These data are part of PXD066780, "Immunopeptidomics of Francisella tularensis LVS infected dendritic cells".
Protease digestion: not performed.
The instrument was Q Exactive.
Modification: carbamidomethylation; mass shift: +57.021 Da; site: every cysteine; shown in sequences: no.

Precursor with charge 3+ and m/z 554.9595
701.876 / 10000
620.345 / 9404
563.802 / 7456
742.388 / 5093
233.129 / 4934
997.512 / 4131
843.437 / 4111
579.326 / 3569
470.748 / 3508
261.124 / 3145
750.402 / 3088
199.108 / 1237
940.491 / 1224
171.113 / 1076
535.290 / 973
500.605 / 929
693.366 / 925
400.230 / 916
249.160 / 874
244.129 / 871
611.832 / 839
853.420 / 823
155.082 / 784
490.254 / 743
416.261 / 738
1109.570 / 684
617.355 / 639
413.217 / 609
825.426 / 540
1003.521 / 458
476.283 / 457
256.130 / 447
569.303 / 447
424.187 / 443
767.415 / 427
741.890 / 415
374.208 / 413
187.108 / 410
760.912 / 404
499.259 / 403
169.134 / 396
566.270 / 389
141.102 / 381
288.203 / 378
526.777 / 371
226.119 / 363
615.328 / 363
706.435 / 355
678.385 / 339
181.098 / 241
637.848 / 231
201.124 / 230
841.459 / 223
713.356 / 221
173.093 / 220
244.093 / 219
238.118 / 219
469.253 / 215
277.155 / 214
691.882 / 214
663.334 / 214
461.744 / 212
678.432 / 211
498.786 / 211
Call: YPYLGPSTLRDRPQ, probability 99%
Elemental formula: C75H115N21O22; Theoretical neutral mass: 1661.8526 Da; Share of listed intensity explained: 58%; Bond coverage: 7 of 13; Protein match: Vacuolar protein sorting-associated protein 45 (Vps45, P97390); Protein's organism: Mus musculus; Observed mass: 1661.857 Da; Order taken from the database: P6-D11, P13-Q14
Matched peaks: 155.082 int GP, 171.113 int LG, 226.119 y2-18, 233.129 a2, 244.129 y2, 249.160 int YL-28, 261.124 b2, 277.155 int YL, 374.208 int PYL, 400.230 y3, 424.187 b3, 500.605 y13^3, 526.777 y9-17^2, 535.290 y9^2, 563.802 y10^2, 611.832 y11-17^2, 620.345 y11^2, 693.366 y12-17^2, 701.876 y12^2, 741.890 y13-17^2, 750.402 y13^2, 767.415 y6-17, 1109.570 y10-17